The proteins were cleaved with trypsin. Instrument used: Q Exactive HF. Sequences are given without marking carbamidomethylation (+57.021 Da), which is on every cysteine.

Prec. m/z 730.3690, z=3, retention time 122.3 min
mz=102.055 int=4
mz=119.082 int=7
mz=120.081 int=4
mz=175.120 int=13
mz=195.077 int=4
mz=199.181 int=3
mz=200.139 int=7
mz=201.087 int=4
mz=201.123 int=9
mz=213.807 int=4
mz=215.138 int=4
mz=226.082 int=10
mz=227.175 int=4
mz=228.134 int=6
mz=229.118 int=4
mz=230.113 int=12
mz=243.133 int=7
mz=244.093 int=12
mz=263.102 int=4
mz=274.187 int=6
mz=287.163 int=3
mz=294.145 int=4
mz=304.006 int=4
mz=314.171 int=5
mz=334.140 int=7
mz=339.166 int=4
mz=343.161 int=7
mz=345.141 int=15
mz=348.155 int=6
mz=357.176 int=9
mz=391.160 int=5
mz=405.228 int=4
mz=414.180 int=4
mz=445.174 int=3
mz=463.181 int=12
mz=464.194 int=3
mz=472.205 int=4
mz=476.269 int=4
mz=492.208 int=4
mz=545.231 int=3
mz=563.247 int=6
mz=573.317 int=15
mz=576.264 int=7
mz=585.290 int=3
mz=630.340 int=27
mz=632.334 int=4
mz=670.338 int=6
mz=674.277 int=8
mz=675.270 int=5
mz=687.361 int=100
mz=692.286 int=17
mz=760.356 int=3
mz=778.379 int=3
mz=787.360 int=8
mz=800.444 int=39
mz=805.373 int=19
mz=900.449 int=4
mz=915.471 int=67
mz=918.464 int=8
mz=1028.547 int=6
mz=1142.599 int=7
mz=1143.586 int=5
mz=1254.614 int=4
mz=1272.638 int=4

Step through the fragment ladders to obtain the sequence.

For the precursor at m/z 730.3690 in charge state 3+, the neutral mass is 2188.085 Da.

y series read C-terminus first; origin at water plus a proton (19.018):
y1 175.120: +156.102 = R
y2 274.187: +99.067 = V
y3 405.228: +131.041 = M
y4 476.269: +71.041 = A
y5 573.317: +97.048 = P
y6 630.340: +57.023 = G
y7 687.361: +57.021 = G
y8 800.444: +113.083 = L/I
y9 915.471: +115.027 = D
y10 1028.547: +113.076 = L/I
y11 1142.599: +114.052 = N
Gap between the last y ion and the whole peptide (MH+): 1046.49 = an unresolved gap

b ions, from the N-terminus, starting at a proton (1.007):
b2 230.113: +229.106 = a gap consistent with Q + T
b3 345.141: +115.028 = D
b4 492.208: +147.067 = F
b5 563.247: +71.039 = A
b6 692.286: +129.039 = E
b7 805.373: +113.087 = L/I
b8 918.464: +113.091 = L/I

Given the precursor mass, the b ion at 918.464 and the y ion at 1142.599 break bonds that are 129.04 apart: E

These singly charged ions give only part of the sequence: <gap 229.106>DFAELLENLDLGGPAMVR. Read L as L or I.

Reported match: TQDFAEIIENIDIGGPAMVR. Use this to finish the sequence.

The gap of 229.106 is TQ, calculated 229.106.
Peptide mass: 2188.083 Da (calculated).

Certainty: near certain
Labelled peaks: 102.055 imm(E), 120.081 imm(F), 175.120 y(1), 199.181 int. II-CO, 200.139 int. NI-CO, 201.087 int. AE, 201.123 int. ID-CO, 215.138 int. EI-CO, 227.175 int. II, 228.134 int. NI, 229.118 int. ID, 230.113 b(2), 243.133 int. EI, 244.093 int. QD, 263.102 int. DF, 274.187 y(2), 287.163 y(5)++, 314.171 int. AEI, 334.140 int. DFA, 339.166 int. IEN-H2O, 343.161 int. NID, 345.141 b(3), 348.155 int. FAE, 357.176 int. IEN, 391.160 int. QDF, 405.228 y(3), 463.181 int. DFAE, 472.205 int. ENID, 476.269 y(4), 492.208 b(4), 545.231 b(5)-H2O, 563.247 b(5), 573.317 y(5), 630.340 y(6), 670.338 y(7)-NH3, 674.277 b(6)-H2O, 687.361 y(7), 692.286 b(6), 787.360 b(7)-H2O, 800.444 y(8), 805.373 b(7), 900.449 b(8)-H2O, 915.471 y(9), 918.464 b(8), 1028.547 y(10), 1142.599 y(11), 1254.614 y(12)-NH3